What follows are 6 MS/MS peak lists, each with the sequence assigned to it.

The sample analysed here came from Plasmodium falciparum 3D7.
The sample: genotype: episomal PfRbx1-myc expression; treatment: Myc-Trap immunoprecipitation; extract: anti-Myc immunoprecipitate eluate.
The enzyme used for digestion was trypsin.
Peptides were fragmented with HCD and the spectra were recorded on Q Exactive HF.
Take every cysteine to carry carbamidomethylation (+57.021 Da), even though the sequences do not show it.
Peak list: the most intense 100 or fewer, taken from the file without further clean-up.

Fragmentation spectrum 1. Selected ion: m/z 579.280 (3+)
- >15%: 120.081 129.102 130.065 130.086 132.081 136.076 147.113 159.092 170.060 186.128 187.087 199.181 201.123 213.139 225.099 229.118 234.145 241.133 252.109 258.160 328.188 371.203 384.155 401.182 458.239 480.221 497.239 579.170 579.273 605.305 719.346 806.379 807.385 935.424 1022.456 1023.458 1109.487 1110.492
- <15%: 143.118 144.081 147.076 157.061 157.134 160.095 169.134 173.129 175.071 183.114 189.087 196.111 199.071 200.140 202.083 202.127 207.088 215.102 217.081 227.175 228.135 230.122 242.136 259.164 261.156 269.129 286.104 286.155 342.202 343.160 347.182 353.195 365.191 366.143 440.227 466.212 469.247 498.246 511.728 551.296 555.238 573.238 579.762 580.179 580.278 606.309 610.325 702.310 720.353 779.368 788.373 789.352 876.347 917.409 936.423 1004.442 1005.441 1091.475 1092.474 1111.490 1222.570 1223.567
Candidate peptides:
- WVDLLSSESNFSHSK	very high, 99%
Share of listed intensity explained: 62%
Cleavages seen: 13 of 14
Residues whose order the peaks leave open: W1-V2
Matched peaks: F immonium 120.081, y1-H2O 129.102, y1-NH3 130.086, int. SS-CO 147.076, y1 147.113, int. SS-H2O 157.061, W immonium 159.092, W immonium isotope 160.095, int. LS-CO 173.129, int. SS 175.071, int. LS-H2O 183.114, int. SE-CO 189.087, int. SE-H2O 199.071, int. LL-CO 199.181, int. LS 201.123, int. SN 202.083, int. LS isotope 202.127, int. SH-H2O 207.088, int. VD 215.102, int. SE 217.081, int. SH 225.099, int. LL 227.175, int. DL 229.118, int. DL isotope 230.122, y2 234.145, a2 258.160, a2 isotope 259.164, b2 286.155, int. VDL 328.188, int. DLL 342.202, y3-H2O 353.195, y3 371.203, b3 401.182, y4-H2O 440.227, y4 458.239, y9^2 511.728, y5 605.305, y5 isotope 606.309, y6 719.346, y6 isotope 720.353, y7-H2O 788.373, y7-NH3 789.352, y7 806.379, y7 isotope 807.385, y8-H2O 917.409, y8 935.424, y8 isotope 936.423, y9-H2O 1004.442, y9-H2O isotope 1005.441, y9 1022.456, y9 isotope 1023.458, y10-H2O 1091.475, y10-H2O isotope 1092.474, y10 1109.487, y10 isotope 1110.492, y10 2nd isotope 1111.490, y11 1222.570, y11 isotope 1223.567

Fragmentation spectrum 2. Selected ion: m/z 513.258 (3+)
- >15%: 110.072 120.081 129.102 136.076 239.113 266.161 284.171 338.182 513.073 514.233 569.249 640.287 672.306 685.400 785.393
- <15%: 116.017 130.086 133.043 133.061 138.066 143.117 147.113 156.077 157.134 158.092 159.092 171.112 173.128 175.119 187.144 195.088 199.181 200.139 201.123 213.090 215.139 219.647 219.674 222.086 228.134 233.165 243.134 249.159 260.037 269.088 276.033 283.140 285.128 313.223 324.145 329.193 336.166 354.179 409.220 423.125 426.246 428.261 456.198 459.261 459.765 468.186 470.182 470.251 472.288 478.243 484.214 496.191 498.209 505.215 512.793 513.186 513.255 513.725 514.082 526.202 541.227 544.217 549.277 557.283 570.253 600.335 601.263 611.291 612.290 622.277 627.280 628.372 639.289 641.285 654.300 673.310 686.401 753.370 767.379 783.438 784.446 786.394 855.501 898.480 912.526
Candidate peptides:
- THVACAIIDSWHK	very high, 99%
Share of listed intensity explained: 42%
Cleavages seen: 11 of 12
Residues whose order the peaks leave open: T1-H2
Matched peaks: H immonium 110.072, y1-H2O 129.102, y1-NH3 130.086, C(cam) immonium 133.043, y1 147.113, W immonium 159.092, b2 239.113, y2-H2O 266.161, y2 284.171, b5^2 285.128, b3 338.182, b4 409.220, y3 470.251, precursor^3 513.255, int. DSWH 526.202, y4 557.283, b5 569.249, b5 isotope 570.253, a6 612.290, b6-H2O 622.277, b6 640.287, b6 isotope 641.285, y5-H2O 654.300, y5 672.306, y5 isotope 673.310, b7 753.370, y6-H2O 767.379, y6 785.393, y6 isotope 786.394, y7 898.480

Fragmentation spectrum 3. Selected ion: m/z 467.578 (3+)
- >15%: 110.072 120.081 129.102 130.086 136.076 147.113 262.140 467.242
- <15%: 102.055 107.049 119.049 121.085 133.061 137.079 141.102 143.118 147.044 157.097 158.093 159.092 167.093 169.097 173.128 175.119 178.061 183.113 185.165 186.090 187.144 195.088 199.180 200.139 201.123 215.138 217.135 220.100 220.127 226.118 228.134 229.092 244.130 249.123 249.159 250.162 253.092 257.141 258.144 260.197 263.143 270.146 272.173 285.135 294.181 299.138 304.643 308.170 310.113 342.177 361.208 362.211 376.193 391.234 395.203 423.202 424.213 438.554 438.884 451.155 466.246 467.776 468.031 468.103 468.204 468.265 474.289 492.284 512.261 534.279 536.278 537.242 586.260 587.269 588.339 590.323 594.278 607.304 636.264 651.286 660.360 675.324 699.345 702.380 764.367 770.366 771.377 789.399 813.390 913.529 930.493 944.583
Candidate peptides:
- YLGHDINNIVDK	very high, 99%
Share of listed intensity explained: 52%
Cleavages seen: 9 of 11
Residues whose order the peaks leave open: Y1-G3
Matched peaks: H immonium 110.072, y1-H2O 129.102, y1-NH3 130.086, Y immonium 136.076, Y immonium isotope 137.079, y1 147.113, int. GH-CO 167.093, int. GH 195.088, int. IN-CO 200.139, int. IN 228.134, int. NN 229.092, y2-H2O 244.130, a2 249.159, a2 isotope 250.162, int. HD 253.092, y2 262.140, y2 isotope 263.143, int. LGH 308.170, int. GHD 310.113, int. INN 342.177, y3 361.208, y3 isotope 362.211, y4 474.289, y9^2 534.279, b5 586.260, y5 588.339, b6 699.345, y6 702.380, b7 813.390, y8 930.493

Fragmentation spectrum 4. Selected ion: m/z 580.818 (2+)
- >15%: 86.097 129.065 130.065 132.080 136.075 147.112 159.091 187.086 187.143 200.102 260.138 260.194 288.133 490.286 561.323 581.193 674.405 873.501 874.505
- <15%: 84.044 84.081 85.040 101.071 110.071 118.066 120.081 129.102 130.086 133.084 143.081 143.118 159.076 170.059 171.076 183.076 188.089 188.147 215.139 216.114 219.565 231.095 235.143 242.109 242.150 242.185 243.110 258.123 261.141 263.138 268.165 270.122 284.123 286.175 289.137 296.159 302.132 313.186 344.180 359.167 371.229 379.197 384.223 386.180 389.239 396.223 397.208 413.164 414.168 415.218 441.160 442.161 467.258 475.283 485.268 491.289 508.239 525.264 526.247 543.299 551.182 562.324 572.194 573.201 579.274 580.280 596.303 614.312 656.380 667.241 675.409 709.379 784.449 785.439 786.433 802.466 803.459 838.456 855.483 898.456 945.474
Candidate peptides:
- TWAQLATELK	very high, 99%
Share of listed intensity explained: 56%
Cleavages seen: 8 of 9
Residues whose order the peaks leave open: T1-W2
Matched peaks: E-H2O immonium 84.044, K-NH3 immonium 84.081, L/I immonium 86.097, Q immonium 101.071, y1-H2O 129.102, y1-NH3 130.086, y1 147.112, W immonium 159.091, int. AQ 200.102, int. TE 231.095, int. QL 242.150, y2-H2O 242.185, int. WA 258.123, a2 260.138, y2 260.194, a2 isotope 261.141, int. LAT-H2O 268.165, b2-H2O 270.122, int. ATE-H2O 284.123, int. LAT 286.175, b2 288.133, b2 isotope 289.137, int. ATE 302.132, int. AQL 313.186, int. TEL 344.180, b3 359.167, y3-H2O 371.229, int. AQLA 384.223, int. WAQ 386.180, y3 389.239, int. LATE 415.218, y4 490.286, y4 isotope 491.289, y5 561.323, y5 isotope 562.324, y6 674.405, y6 isotope 675.409, y7-H2O 784.449, y7-NH3 785.439, y7 802.466, y8-H2O 855.483, y8 873.501, y8 isotope 874.505

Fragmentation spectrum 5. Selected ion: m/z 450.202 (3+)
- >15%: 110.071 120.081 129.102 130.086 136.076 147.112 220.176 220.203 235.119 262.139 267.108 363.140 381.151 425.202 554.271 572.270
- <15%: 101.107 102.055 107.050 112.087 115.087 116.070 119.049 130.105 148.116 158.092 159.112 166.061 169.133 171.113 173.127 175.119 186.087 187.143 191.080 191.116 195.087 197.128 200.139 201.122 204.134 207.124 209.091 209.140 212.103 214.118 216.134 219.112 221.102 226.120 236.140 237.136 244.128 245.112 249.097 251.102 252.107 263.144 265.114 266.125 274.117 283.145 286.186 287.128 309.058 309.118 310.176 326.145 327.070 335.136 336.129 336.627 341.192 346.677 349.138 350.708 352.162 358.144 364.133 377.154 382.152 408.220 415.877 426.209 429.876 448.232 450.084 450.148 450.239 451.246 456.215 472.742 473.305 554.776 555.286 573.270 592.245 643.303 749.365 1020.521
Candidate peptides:
- EHNPNNAFYDK	very high, 99%
Share of listed intensity explained: 58%
Cleavages seen: 8 of 10
Residues whose order the peaks leave open: E1-H2, P4-N5
Matched peaks: K immonium 101.107, a1 102.055, H immonium 110.071, F immonium 120.081, y1-H2O 129.102, y1-NH3 130.086, y1-H2O isotope 130.105, Y immonium 136.076, y1 147.112, y1 isotope 148.116, int. NA-CO 158.092, int. NA 186.087, b3^2 191.080, int. AF-CO 191.116, int. NP 212.103, int. AF 219.112, y2-H2O 244.128, y2-NH3 245.112, b2-H2O 249.097, int. HN 252.107, y2 262.139, y2 isotope 263.144, b2 267.108, int. NPN 326.145, b3-H2O 363.140, b3 381.151, b3 isotope 382.152, y3 425.202, y3 isotope 426.209, y4 572.270, y4 isotope 573.270, b5 592.245, y5 643.303

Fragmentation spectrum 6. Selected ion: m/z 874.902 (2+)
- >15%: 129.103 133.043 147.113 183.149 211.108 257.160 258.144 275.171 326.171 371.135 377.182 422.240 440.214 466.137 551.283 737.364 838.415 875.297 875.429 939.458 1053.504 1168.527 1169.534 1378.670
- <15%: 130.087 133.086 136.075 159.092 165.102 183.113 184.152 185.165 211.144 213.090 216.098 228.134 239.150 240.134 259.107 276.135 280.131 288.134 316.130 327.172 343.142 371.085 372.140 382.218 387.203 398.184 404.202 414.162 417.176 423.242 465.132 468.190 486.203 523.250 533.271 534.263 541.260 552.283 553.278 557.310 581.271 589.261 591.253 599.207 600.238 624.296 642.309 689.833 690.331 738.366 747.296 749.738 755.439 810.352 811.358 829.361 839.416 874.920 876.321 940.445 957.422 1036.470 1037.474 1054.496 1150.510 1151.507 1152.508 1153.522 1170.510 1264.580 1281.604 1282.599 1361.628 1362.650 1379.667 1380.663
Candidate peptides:
- [-17.0265]-QVCPLDNTTWEFQK	very high, 99%
Share of listed intensity explained: 78%
Cleavages seen: 12 of 13
Residues whose order the peaks leave open: Q1-V2
Matched peaks: y1-H2O 129.103, y1-NH3 130.087, C(cam) immonium 133.043, y1 147.113, W immonium 159.092, a2 183.113, int. PL-CO 183.149, int. PL-CO isotope 184.152, b2 211.108, int. PL 211.144, int. NT 216.098, y2-H2O 257.160, y2-NH3 258.144, y2 275.171, int. FQ 276.135, int. TW 288.134, int. WE 316.130, int. PLD 326.171, int. PLD isotope 327.172, a3 343.142, b3 371.135, b3 isotope 372.140, int. TWE 417.176, y3 422.240, y3 isotope 423.242, int. PLDN 440.214, b4 468.190, int. CPLD 486.203, y4-H2O 533.271, y4-NH3 534.263, int. PLDNT 541.260, y4 551.283, y4 isotope 552.283, a5 553.278, b5 581.271, int. WEFQ 591.253, int. PLDNTT 642.309, y11^2 689.833, y11^2 isotope 690.331, y5 737.364, y5 isotope 738.366, b7 810.352, y6 838.415, y6 isotope 839.416, y7 939.458, y8-NH3 1036.470, y8-NH3 isotope 1037.474, y8 1053.504, y9-H2O 1150.510, y9-NH3 1151.507, y9-NH3 isotope 1152.508, y9-NH3 2nd isotope 1153.522, y9 1168.527, y9 isotope 1169.534, y10-NH3 1264.580, y10 1281.604, y10 isotope 1282.599, y11-NH3 1361.628, y11 1378.670, y11 isotope 1379.667, y11 2nd isotope 1380.663